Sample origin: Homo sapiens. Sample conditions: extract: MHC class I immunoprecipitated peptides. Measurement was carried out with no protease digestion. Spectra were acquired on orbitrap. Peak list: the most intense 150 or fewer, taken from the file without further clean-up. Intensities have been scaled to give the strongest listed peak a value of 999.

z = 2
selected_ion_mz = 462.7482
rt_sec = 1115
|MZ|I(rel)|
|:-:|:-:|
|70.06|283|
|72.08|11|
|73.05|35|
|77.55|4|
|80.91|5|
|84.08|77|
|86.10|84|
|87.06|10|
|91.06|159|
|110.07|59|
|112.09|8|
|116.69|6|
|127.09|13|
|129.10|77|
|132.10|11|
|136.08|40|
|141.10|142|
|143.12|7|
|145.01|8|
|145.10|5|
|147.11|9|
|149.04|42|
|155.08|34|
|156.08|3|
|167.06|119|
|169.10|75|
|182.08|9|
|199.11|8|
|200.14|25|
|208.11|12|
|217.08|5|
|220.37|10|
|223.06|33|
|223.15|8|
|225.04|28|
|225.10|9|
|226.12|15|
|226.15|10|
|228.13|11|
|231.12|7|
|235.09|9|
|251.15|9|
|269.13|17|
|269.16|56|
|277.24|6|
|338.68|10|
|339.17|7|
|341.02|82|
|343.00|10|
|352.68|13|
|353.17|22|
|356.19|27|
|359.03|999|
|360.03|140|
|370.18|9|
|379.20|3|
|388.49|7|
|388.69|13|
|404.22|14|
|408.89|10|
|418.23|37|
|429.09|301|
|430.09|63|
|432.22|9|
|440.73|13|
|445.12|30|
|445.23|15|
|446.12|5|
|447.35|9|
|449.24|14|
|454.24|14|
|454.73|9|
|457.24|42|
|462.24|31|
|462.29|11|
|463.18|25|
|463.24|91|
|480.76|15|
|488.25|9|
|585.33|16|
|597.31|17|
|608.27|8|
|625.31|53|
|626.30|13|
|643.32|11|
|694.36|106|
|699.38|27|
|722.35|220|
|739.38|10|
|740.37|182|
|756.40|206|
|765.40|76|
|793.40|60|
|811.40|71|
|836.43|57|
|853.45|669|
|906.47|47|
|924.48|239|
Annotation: y1 (132.10) | y2 (269.16) | y3 (356.19) | y4 (457.24) | y5 (585.33) | y6 (699.38) | y7 (756.40) | y8 (853.45) | b2 (169.10) | b3 (226.12) | b8 (793.40) | y2-18 (251.15) | y7-17 (739.38) | y8-17 (836.43) | y8-18(2+) (418.23) | b3-18 (208.11) | b8-17(2+) (388.69) | a2 (141.10) | a8 (765.40) | parent-17(2+) (454.24) | internal-PGN (269.13) | P immonium (70.06) | K-17 immonium (84.08) | L/I immonium (86.10) | N immonium (87.06) | H immonium (110.07)
Suggested sequence: APGNKTSHL [very high, 99%]
Explained intensity: 36%; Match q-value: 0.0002; Source protein: 28S rRNA (cytosine-C(5))-methyltransferase (NSUN5, Q96P11); Precursor neutral mass: 923.482 Da